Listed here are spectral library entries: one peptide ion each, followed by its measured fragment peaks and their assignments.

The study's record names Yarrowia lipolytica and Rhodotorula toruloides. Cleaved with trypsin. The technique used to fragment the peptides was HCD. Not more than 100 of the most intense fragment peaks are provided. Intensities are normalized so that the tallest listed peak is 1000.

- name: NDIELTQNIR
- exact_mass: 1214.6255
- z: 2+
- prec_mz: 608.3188
1) <peak mz="1111.571" i="59"/>
2) <peak mz="1101.588" i="27"/> = y9
3) <peak mz="986.560" i="311"/> = y8
4) <peak mz="973.517" i="44"/>
5) <peak mz="972.516" i="12"/>
6) <peak mz="971.507" i="12"/>
7) <peak mz="969.536" i="12"/> = y8-NH3
8) <peak mz="883.449" i="13"/>
9) <peak mz="874.464" i="56"/>
10) <peak mz="873.478" i="1000"/> = y7
11) <peak mz="856.455" i="28"/> = y7-NH3
12) <peak mz="855.467" i="98"/> = y7-H2O
13) <peak mz="844.474" i="11"/>
14) <peak mz="773.436" i="13"/>
15) <peak mz="761.391" i="11"/>
16) <peak mz="744.436" i="565"/> = y6
17) <peak mz="727.408" i="20"/> = y6-NH3
18) <peak mz="726.421" i="21"/> = y6-H2O
19) <peak mz="631.352" i="479"/> = y5
20) <peak mz="614.323" i="14"/> = y5-NH3
21) <peak mz="599.318" i="17"/> = p-H2O²⁺
22) <peak mz="585.283" i="24"/> = b5
23) <peak mz="556.293" i="13"/>
24) <peak mz="540.261" i="11"/>
25) <peak mz="530.305" i="138"/> = y4
26) <peak mz="493.786" i="16"/> = y8²⁺
27) <peak mz="486.766" i="49"/>
28) <peak mz="486.266" i="28"/>
29) <peak mz="484.782" i="12"/> = y8-H2O²⁺
30) <peak mz="472.204" i="110"/> = b4
31) <peak mz="455.178" i="32"/> = b4-NH3
32) <peak mz="454.193" i="17"/> = b4-H2O
33) <peak mz="444.208" i="13"/> = a4
34) <peak mz="437.720" i="12"/>
35) <peak mz="427.182" i="13"/>
36) <peak mz="402.246" i="60"/> = y3
37) <peak mz="385.219" i="12"/> = y3-NH3
38) <peak mz="368.145" i="13"/>
39) <peak mz="358.161" i="22"/> = int DIE
40) <peak mz="356.218" i="16"/> = int IEL
41) <peak mz="343.161" i="318"/> = b3
42) <peak mz="331.199" i="20"/>
43) <peak mz="326.135" i="41"/> = b3-NH3
44) <peak mz="325.150" i="38"/> = b3-H2O
45) <peak mz="315.166" i="32"/> = a3
46) <peak mz="308.123" i="20"/>
47) <peak mz="298.140" i="43"/>
48) <peak mz="297.156" i="12"/>
49) <peak mz="288.204" i="28"/> = y2
50) <peak mz="284.124" i="23"/>
51) <peak mz="243.134" i="81"/> = int IE
52) <peak mz="242.149" i="19"/>
53) <peak mz="230.104" i="13"/>
54) <peak mz="230.077" i="458"/> = b2
55) <peak mz="230.050" i="12"/>
56) <peak mz="229.118" i="22"/> = int DI
57) <peak mz="225.122" i="12"/> = int IE-H2O
58) <peak mz="215.139" i="39"/> = int LT
59) <peak mz="213.050" i="20"/> = b2-NH3
60) <peak mz="212.066" i="36"/> = b2-H2O
61) <peak mz="202.082" i="112"/> = a2
62) <peak mz="201.123" i="49"/> = int DI-CO
63) <peak mz="185.055" i="31"/>
64) <peak mz="184.071" i="62"/>
65) <peak mz="183.150" i="13"/>
66) <peak mz="178.314" i="14"/>
67) <peak mz="175.119" i="69"/> = y1
68) <peak mz="167.044" i="16"/>
69) <peak mz="157.061" i="13"/>
70) <peak mz="131.118" i="15"/>
71) <peak mz="120.081" i="11"/>
Assignment confidence: 0.99

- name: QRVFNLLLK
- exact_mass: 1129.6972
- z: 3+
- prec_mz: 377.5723
1) <peak mz="1113.276" i="49"/>
2) <peak mz="939.577" i="75"/>
3) <peak mz="854.485" i="143"/> = b7-NH3
4) <peak mz="837.465" i="105"/>
5) <peak mz="826.490" i="105"/>
6) <peak mz="758.432" i="127"/> = b6
7) <peak mz="741.402" i="224"/> = b6-NH3
8) <peak mz="730.445" i="87"/> = y6-NH3
9) <peak mz="724.383" i="154"/>
10) <peak mz="713.409" i="64"/>
11) <peak mz="645.346" i="541"/> = b5
12) <peak mz="628.321" i="359"/> = b5-NH3
13) <peak mz="627.342" i="98"/> = b5-H2O
14) <peak mz="623.098" i="54"/>
15) <peak mz="617.354" i="51"/> = a5
16) <peak mz="600.409" i="149"/> = y5
17) <peak mz="557.340" i="154"/>
18) <peak mz="548.827" i="168"/>
19) <peak mz="531.304" i="224"/> = b4
20) <peak mz="514.276" i="270"/> = b4-NH3
21) <peak mz="503.301" i="83"/>
22) <peak mz="496.352" i="55"/>
23) <peak mz="486.366" i="192"/> = y4
24) <peak mz="486.289" i="72"/>
25) <peak mz="460.278" i="67"/>
26) <peak mz="384.234" i="231"/> = b3
27) <peak mz="373.280" i="345"/> = y3
28) <peak mz="371.569" i="116"/> = p-H2O³⁺
29) <peak mz="370.712" i="99"/> = b6-H2O²⁺
30) <peak mz="367.208" i="304"/> = b3-NH3
31) <peak mz="365.894" i="61"/>
32) <peak mz="357.207" i="80"/>
33) <peak mz="349.192" i="75"/>
34) <peak mz="348.694" i="197"/>
35) <peak mz="348.204" i="71"/>
36) <peak mz="341.214" i="63"/>
37) <peak mz="339.215" i="84"/>
38) <peak mz="330.182" i="69"/>
39) <peak mz="314.172" i="119"/> = b5-H2O²⁺
40) <peak mz="300.664" i="60"/>
41) <peak mz="292.127" i="105"/>
42) <peak mz="285.166" i="178"/> = b2
43) <peak mz="283.681" i="77"/>
44) <peak mz="275.175" i="248"/>
45) <peak mz="268.139" i="292"/> = b2-NH3
46) <peak mz="260.196" i="639"/> = y2
47) <peak mz="243.644" i="125"/>
48) <peak mz="242.185" i="101"/> = y2-H2O
49) <peak mz="235.107" i="188"/>
50) <peak mz="227.174" i="113"/> = int LL
51) <peak mz="210.587" i="48"/>
52) <peak mz="207.112" i="314"/>
53) <peak mz="199.179" i="159"/> = int LL-CO
54) <peak mz="183.112" i="127"/>
55) <peak mz="178.322" i="89"/>
56) <peak mz="175.117" i="52"/>
57) <peak mz="160.312" i="42"/>
58) <peak mz="148.238" i="71"/>
59) <peak mz="148.217" i="240"/>
60) <peak mz="147.112" i="661"/> = y1
61) <peak mz="143.117" i="95"/>
62) <peak mz="136.075" i="56"/>
63) <peak mz="130.085" i="401"/> = y1-NH3
64) <peak mz="129.101" i="408"/> = y1-H2O
65) <peak mz="127.644" i="41"/>
66) <peak mz="120.080" i="1000"/> = imm(F)
67) <peak mz="116.250" i="31"/>
68) <peak mz="115.086" i="45"/>
69) <peak mz="110.071" i="35"/>
Assignment confidence: 0.99

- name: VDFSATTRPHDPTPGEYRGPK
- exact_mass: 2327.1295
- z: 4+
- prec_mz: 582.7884
1) <peak mz="1657.134" i="48"/>
2) <peak mz="1211.580" i="44"/>
3) <peak mz="1128.507" i="151"/>
4) <peak mz="1101.571" i="373"/> = y10
5) <peak mz="1064.529" i="46"/>
6) <peak mz="1013.480" i="215"/>
7) <peak mz="1004.507" i="64"/> = y9
8) <peak mz="983.992" i="285"/> = y18²⁺
9) <peak mz="940.471" i="199"/> = y17²⁺
10) <peak mz="931.450" i="59"/>
11) <peak mz="904.957" i="195"/> = y16²⁺
12) <peak mz="903.469" i="1000"/> = y8
13) <peak mz="896.477" i="70"/>
14) <peak mz="866.413" i="301"/>
15) <peak mz="854.431" i="94"/> = y15²⁺
16) <peak mz="819.389" i="73"/>
17) <peak mz="806.416" i="172"/> = y7
18) <peak mz="779.380" i="189"/>
19) <peak mz="743.694" i="544"/> = y20³⁺
20) <peak mz="737.690" i="115"/>
21) <peak mz="725.849" i="55"/> = y13²⁺
22) <peak mz="708.342" i="105"/>
23) <peak mz="705.351" i="657"/> = y19³⁺
24) <peak mz="699.346" i="175"/>
25) <peak mz="664.326" i="58"/>
26) <peak mz="663.814" i="58"/>
27) <peak mz="656.988" i="51"/>
28) <peak mz="656.328" i="833"/> = y18³⁺
29) <peak mz="654.800" i="73"/>
30) <peak mz="650.322" i="140"/>
31) <peak mz="627.318" i="381"/> = y17³⁺
32) <peak mz="620.351" i="115"/> = y5
33) <peak mz="606.291" i="147"/>
34) <peak mz="603.638" i="173"/> = y16³⁺
35) <peak mz="597.284" i="128"/>
36) <peak mz="578.288" i="66"/> = p-H2O⁴⁺
37) <peak mz="573.758" i="81"/>
38) <peak mz="565.301" i="72"/>
39) <peak mz="564.755" i="93"/>
40) <peak mz="555.762" i="73"/>
41) <peak mz="554.377" i="745"/>
42) <peak mz="551.287" i="556"/> = y10²⁺
43) <peak mz="542.282" i="96"/> = y10-H2O²⁺
44) <peak mz="541.763" i="87"/>
45) <peak mz="532.767" i="161"/>
46) <peak mz="529.266" i="184"/> = y19⁴⁺
47) <peak mz="523.757" i="82"/>
48) <peak mz="511.336" i="75"/>
49) <peak mz="510.354" i="62"/>
50) <peak mz="507.246" i="137"/>
51) <peak mz="483.339" i="66"/>
52) <peak mz="475.243" i="48"/>
53) <peak mz="452.237" i="939"/> = y8²⁺
54) <peak mz="433.707" i="96"/>
55) <peak mz="424.705" i="50"/>
56) <peak mz="412.195" i="54"/>
57) <peak mz="395.239" i="44"/>
58) <peak mz="390.192" i="55"/>
59) <peak mz="374.243" i="42"/>
60) <peak mz="362.168" i="46"/> = b3
61) <peak mz="350.133" i="53"/> = int DFS
62) <peak mz="310.677" i="76"/> = y5²⁺
63) <peak mz="288.134" i="39"/>
64) <peak mz="263.101" i="79"/> = int DF
65) <peak mz="235.106" i="296"/> = int FS
66) <peak mz="217.096" i="67"/> = int FS-H2O
67) <peak mz="215.101" i="421"/> = b2
68) <peak mz="207.112" i="107"/> = int FS-CO
69) <peak mz="199.106" i="65"/> = int PT
70) <peak mz="187.106" i="242"/> = a2
71) <peak mz="178.324" i="113"/>
72) <peak mz="171.111" i="95"/> = int PT-CO
73) <peak mz="169.096" i="206"/>
74) <peak mz="166.203" i="35"/>
75) <peak mz="159.076" i="43"/> = int SA
76) <peak mz="147.112" i="38"/> = y1
77) <peak mz="132.122" i="32"/>
78) <peak mz="120.080" i="580"/> = imm(F)
Assignment confidence: 0.99